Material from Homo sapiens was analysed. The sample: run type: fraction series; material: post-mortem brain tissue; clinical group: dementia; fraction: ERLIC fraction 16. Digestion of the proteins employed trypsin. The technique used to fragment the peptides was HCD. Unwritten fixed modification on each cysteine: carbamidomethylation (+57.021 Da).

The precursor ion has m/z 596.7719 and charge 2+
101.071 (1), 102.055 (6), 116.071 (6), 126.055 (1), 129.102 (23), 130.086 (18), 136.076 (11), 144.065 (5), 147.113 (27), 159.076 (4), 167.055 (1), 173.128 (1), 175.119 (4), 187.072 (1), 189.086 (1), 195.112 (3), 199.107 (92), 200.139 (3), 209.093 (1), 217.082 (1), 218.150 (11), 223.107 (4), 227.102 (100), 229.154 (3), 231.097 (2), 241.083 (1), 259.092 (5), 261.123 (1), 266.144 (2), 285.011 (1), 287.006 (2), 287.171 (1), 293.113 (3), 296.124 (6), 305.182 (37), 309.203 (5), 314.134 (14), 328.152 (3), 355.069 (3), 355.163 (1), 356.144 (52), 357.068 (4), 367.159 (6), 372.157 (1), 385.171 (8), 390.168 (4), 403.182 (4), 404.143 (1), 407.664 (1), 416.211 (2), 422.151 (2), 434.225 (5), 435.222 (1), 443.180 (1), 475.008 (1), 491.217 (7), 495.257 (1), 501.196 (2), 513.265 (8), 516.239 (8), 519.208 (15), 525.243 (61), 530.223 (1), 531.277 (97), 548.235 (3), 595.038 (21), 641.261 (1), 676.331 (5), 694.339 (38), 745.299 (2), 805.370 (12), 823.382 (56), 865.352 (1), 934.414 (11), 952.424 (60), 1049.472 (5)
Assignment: (+42.01)-TPEEYPESAK
P(correct): 0.99
Elemental formula: C52H77N11O21; Source protein: N(G),N(G)-dimethylarginine dimethylaminohydrolase 1 (DDAH1, O94760); Position in protein: 238-247; Species: Homo sapiens; Precursor neutral mass: 1191.529 Da; Order not shown by the fragments: none
Peak annotations:
| m/z | ion |
|---|---|
| 227.10 | internal PE |
| 531.28 | y5+ |
| 199.11 | internal PE-CO |
| 525.24 | y9++ |
| 952.42 | y8+ |
| 823.38 | y7+ |
| 356.14 | internal PEE |
| 694.34 | y6+ |
| 305.18 | y3+ |
| 147.11 | y1+ |
| 129.10 | y1-H2O+ |
| 130.09 | y1-NH3+ |
| 519.21 | internal PEEY |
| 314.13 | internal PES |
| 805.37 | y7-H2O+ |
| 218.15 | y2+ |
| 136.08 | immonium Y |
| 934.41 | y8-H2O+ |
| 516.24 | y9-H2O++ |
| 513.27 | y5-H2O+ |
| 385.17 | internal PESA |
| 296.12 | internal PES-H2O |
| 116.07 | a1+ |
| 102.06 | immonium E |
| 144.07 | b1+ |
| 676.33 | y6-H2O+ |
| 434.23 | y4+ |
| 259.09 | internal EE |
| 1049.47 | y9+ |
| 223.11 | b2-H2O+ |
| 390.17 | internal EYP |
| 159.08 | internal SA |
| 200.14 | y2-H2O+ |
| 293.11 | internal EY |
| 745.30 | internal PEEYPE |
| 416.21 | y4-H2O+ |
| 231.10 | internal EE-CO |
| 266.14 | y5++ |
| 217.08 | internal ES |
| 261.12 | internal YP |
| 287.17 | y3-H2O+ |
| 189.09 | internal ES-CO |
| 209.09 | internal PE-H2O |
| 372.16 | internal EYP-H2O |
| 241.08 | internal EE-H2O |